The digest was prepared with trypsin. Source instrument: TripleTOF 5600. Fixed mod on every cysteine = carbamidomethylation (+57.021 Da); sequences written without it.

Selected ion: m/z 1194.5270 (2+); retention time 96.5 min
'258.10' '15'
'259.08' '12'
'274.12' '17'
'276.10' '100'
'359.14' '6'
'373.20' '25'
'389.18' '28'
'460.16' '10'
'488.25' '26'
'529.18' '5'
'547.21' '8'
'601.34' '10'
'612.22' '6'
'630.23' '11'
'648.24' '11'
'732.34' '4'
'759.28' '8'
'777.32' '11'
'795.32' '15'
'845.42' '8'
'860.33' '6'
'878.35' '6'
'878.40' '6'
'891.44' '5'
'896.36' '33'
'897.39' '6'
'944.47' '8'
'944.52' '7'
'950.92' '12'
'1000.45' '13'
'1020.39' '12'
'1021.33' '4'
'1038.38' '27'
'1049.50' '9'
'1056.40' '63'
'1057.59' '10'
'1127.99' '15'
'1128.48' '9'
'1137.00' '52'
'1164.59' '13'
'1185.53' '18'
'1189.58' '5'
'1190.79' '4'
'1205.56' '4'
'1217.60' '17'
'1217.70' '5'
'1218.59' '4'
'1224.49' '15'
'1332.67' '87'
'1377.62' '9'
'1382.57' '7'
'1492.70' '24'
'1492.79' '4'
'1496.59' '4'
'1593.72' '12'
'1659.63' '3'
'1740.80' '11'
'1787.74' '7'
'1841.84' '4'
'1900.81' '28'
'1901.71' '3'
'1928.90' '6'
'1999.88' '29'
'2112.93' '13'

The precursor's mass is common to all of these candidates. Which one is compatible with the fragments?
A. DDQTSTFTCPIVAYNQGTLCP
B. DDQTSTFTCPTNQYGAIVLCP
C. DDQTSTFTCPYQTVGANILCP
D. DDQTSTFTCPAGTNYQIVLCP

Candidate D: DDQTSTFTCPAGTNYQIVLCP. Totals of matched b and y ions: 15 for A, 21 for B, 15 for C and 24 for D.

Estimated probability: 0.99
Peak annotations:
274.12  int(LC)
276.10  y2
359.14  int(TCP)
389.18  y3
460.16  b4
488.25  y4
529.18  b5-H2O
601.34  y5
630.23  b6-H2O
648.24  b6
777.32  b7-H2O
795.32  b7
878.35  b8-H2O
896.36  b8
1038.38  b9-H2O
1056.40  b9
1164.59  y10
1185.53  prec-H2O^2
1217.60  y11-H2O
1218.59  y11-NH3
1224.49  b11
1332.67  y12
1382.57  b13
1492.70  y13
1496.59  b14
1593.72  y14
1659.63  b15
1740.80  y15
1787.74  b16
1841.84  y16
1900.81  b17
1928.90  y17
1999.88  b18
2112.93  b19